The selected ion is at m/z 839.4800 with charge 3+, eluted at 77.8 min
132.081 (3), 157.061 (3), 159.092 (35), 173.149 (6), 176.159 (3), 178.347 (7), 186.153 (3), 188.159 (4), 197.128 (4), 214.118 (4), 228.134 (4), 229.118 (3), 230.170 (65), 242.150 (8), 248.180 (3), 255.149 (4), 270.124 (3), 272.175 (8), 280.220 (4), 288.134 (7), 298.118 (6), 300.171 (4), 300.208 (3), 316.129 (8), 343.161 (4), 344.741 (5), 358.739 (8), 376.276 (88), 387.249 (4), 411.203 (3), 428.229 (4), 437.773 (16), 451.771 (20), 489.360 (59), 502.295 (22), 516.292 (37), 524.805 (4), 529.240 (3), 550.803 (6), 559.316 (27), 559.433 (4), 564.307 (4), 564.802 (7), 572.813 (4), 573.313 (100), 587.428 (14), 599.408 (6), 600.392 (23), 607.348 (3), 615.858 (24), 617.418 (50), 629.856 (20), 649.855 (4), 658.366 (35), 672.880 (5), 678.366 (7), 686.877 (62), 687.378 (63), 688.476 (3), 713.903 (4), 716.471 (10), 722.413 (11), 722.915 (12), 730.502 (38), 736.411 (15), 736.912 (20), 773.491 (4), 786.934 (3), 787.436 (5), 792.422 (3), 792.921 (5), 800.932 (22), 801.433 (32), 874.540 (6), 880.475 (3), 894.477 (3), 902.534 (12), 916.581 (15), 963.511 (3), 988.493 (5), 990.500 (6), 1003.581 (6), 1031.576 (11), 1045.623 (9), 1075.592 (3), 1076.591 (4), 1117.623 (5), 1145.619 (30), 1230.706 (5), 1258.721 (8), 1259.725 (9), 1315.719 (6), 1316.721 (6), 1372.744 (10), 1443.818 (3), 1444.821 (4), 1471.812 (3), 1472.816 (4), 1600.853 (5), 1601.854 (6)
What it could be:
- [+229.1629]-K[+229.1629]EGEENIGGVEWLQIK[+229.1629] (prob. 0.99)
Explained intensity: 81%
Backbone bonds with an ion: 15 of 15
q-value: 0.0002
Protein match: General transcription factor 3C polypeptide 6 (GTF3C6, Q969F1)
Protein's organism: Homo sapiens
Neutral mass: 2515.418 Da
Peak annotations: {"159.09": "W immonium", "214.12": "GGV internal", "228.13": "NI internal", "229.12": "VE internal", "230.17": "whole tag", "242.15": "LQ internal", "272.18": "WL-CO internal", "288.13": "EW-CO internal", "298.12": "EW-H2O internal", "300.17": "WL internal", "316.13": "EW internal", "343.16": "GGVE internal", "358.74": "b2++", "376.28": "y1", "387.25": "b3++", "428.23": "WLQ internal", "451.77": "b4++", "489.36": "y2", "516.29": "b5++", "559.43": "a1", "564.31": "b6-H2O++", "564.80": "b6-NH3++", "573.31": "b6++", "587.43": "b1", "599.41": "y3-H2O", "600.39": "y3-NH3", "617.42": "y3", "629.86": "b7++", "649.86": "b8-NH3++", "658.37": "b8++", "678.37": "b9-NH3++", "686.88": "b9++", "687.38": "b9++ isotope", "688.48": "a2", "716.47": "b2", "730.50": "y4", "736.41": "b10++", "736.91": "b10++ isotope", "773.49": "b3", "792.42": "b11-NH3++", "792.92": "b11-NH3++ isotope", "800.93": "b11++", "801.43": "b11++ isotope", "874.54": "a4", "902.53": "b4", "916.58": "y5", "1003.58": "a5", "1031.58": "b5", "1045.62": "y6", "1117.62": "a6", "1145.62": "b6", "1258.72": "parent++", "1315.72": "b8", "1316.72": "b8 isotope", "1372.74": "b9", "1443.82": "a10", "1444.82": "a10 isotope", "1471.81": "b10", "1472.82": "b10 isotope", "1600.85": "b11", "1601.85": "b11 isotope"}

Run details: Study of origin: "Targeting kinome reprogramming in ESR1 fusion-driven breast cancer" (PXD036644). Species in the dataset: Homo sapiens and Mus musculus. Recorded for this sample: material: patient-derived xenograft tumor; clinical group: ER-positive breast cancer; fraction: 05. Enzyme: trypsin. Spectra from LTQ Orbitrap, fragmentation method HCD.